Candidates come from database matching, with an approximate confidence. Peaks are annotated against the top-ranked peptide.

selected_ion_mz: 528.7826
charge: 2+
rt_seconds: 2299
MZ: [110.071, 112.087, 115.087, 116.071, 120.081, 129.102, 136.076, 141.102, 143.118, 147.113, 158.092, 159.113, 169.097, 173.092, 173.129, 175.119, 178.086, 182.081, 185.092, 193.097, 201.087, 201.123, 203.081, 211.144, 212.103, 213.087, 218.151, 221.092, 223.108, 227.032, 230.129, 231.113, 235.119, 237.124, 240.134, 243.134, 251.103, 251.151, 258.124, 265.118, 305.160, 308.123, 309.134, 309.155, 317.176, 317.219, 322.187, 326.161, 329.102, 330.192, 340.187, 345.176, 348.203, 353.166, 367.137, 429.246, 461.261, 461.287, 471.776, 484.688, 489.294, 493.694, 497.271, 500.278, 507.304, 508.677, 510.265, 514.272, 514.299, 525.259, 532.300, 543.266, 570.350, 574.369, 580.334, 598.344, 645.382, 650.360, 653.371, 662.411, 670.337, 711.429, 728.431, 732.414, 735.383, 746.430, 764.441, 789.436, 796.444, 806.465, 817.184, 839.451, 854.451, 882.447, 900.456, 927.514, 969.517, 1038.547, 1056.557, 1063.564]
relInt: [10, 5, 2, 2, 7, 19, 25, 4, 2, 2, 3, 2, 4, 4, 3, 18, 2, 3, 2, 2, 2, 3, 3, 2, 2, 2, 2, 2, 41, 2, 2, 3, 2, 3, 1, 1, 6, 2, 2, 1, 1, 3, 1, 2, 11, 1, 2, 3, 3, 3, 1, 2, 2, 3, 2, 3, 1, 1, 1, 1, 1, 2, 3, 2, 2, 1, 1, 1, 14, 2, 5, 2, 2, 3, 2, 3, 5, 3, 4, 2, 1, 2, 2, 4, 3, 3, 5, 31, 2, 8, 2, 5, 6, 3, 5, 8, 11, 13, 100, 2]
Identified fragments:
175.12,y1 +R
322.19,y2 +F
662.41,y5 +LAR
806.47,y7 +GS
969.52,y8 +Y
251.10,b2 +SY
308.12,b3 +G
735.38,b7
882.45,b8 +F
158.09,y1-17
305.16,y2-17
461.26,y3-17
532.30,y4-17
645.38,y5-17
732.41,y6-17
789.44,y7-17
223.11,a2
854.45,a8
1056.56,p
112.09,immonium R-17
120.08,immonium F
136.08,immonium Y
Suggested sequence: SYGSLARFR
Chance of being right: 99%
Mass error: -0.5 ppm
Bonds covered: 6 of 8
Precursor neutral mass: 1055.551 Da

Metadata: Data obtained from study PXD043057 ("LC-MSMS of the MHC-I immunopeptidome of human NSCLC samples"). The sample originates from Homo sapiens. Sample conditions: material: lung tumor tissue; clinical group: non-small cell lung carcinoma; extract: MHC class I immunoprecipitation (W6/32), eluted peptides. The analysis was done without digesting the sample with a protease. Measurements were performed with orbitrap as the instrument.